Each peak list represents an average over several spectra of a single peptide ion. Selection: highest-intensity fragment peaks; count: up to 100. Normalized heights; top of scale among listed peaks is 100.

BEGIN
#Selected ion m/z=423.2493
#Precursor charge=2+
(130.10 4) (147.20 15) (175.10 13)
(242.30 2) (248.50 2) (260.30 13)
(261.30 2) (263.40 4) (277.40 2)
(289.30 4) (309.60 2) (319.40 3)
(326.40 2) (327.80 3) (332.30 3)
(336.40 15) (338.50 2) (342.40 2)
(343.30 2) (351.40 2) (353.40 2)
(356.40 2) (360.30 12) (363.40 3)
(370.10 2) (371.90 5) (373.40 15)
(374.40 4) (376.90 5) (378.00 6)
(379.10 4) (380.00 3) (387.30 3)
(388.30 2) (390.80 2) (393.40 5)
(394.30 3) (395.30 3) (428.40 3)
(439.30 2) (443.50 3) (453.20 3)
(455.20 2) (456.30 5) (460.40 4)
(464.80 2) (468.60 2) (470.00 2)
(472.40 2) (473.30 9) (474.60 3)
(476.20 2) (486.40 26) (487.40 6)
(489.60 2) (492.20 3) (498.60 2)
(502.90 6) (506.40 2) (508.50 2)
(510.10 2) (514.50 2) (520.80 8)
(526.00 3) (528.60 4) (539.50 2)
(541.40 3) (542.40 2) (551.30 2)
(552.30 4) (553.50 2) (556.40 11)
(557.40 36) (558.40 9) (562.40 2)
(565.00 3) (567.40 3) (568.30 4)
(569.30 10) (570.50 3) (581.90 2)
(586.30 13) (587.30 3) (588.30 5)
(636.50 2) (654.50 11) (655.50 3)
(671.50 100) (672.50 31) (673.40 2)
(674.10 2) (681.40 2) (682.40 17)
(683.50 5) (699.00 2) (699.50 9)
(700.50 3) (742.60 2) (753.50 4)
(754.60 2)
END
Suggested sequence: CANALLLK - confident, 99%
Modified residues: none
Molecular formula: C37H68N10O10S
Monoisotopic mass: 844.4841 Da
Explained intensity: 63%
Bonds covered: 6 of 7
Order not fixed by the main ion series: C1-A2
Labelled peaks:
147.20: y1
175.10: b2
260.30: y2
336.40: y6^2
360.30: b4
373.40: y3
374.40: y3 M+1
456.30: b5-NH3
473.30: b5
486.40: y4
487.40: y4 M+1
557.40: y5
558.40: y5 M+1
569.30: b6-NH3
586.30: b6
587.30: b6 M+1
654.50: y6-NH3
655.50: y6-NH3 M+1
671.50: y6
672.50: y6 M+1
682.40: b7-NH3
683.50: b7-NH3 M+1
699.50: b7
700.50: b7 M+1

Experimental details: The sample comes from Schizosaccharomyces pombe. Spectra were acquired by CID fragmentation. Fragment tolerance: 0.5 m/z.